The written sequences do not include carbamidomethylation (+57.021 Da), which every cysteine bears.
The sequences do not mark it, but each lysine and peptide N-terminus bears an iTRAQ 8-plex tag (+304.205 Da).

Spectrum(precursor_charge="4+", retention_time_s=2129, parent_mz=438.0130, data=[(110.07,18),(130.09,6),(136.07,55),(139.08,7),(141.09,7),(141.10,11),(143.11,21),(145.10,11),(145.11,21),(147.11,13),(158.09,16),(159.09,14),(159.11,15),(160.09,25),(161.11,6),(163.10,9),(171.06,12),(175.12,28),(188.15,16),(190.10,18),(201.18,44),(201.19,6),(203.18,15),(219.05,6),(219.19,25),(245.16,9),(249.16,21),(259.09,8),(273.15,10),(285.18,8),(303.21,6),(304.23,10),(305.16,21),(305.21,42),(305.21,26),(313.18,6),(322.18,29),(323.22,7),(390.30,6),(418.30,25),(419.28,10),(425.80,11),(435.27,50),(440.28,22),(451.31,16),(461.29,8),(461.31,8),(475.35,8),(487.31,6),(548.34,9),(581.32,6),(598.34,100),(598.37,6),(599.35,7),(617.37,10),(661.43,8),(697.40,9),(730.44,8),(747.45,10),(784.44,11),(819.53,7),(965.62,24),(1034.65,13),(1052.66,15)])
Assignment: LKDSVYIFR
Conf.: 99%
Mods: only the fixed ones
Chemical formula: C68[13C]14H133N19[15N]2O20
Error: -12.4 ppm
Explained intensity: 43%
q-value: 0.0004
From protein: General transcription factor 3C polypeptide 5 (Gtf3c5, Q8R2T8)
Position in protein: 388-396
Precursor neutral mass: 1748.023 Da
Order taken from the database: none
Ion assignments: 175.12 = y1+ | 322.18 = y2+ | 435.27 = y3+ | 598.34 = y4+ | 697.40 = y5+ | 784.44 = y6+ | 418.30 = b1+ | 425.80 = b2++ | 965.62 = b3+ | 1052.66 = b4+ | 158.09 = y1-NH3+ | 305.16 = y2-NH3+ | 581.32 = y4-NH3+ | 1034.65 = b4-H2O+ | 390.30 = a1+ | 136.07 = immonium Y | 305.21 = whole tag

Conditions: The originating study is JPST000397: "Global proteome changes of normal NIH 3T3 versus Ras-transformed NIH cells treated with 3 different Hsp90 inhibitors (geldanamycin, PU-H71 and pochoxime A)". Sample origin: Mus musculus. Sample conditions: material: cultured fibroblast cells; time: 24 h treatment; medium: DMEM with 10% fetal bovine serum; mixed in run: normal NIH-3T3 and Ras-transformed NIH-3T3 cells treated with vehicle (DMSO), geldanamycin, PU-H71 or pochoxime A. The proteins had been digested by trypsin. Mass spectrometer used: TripleTOF 5600.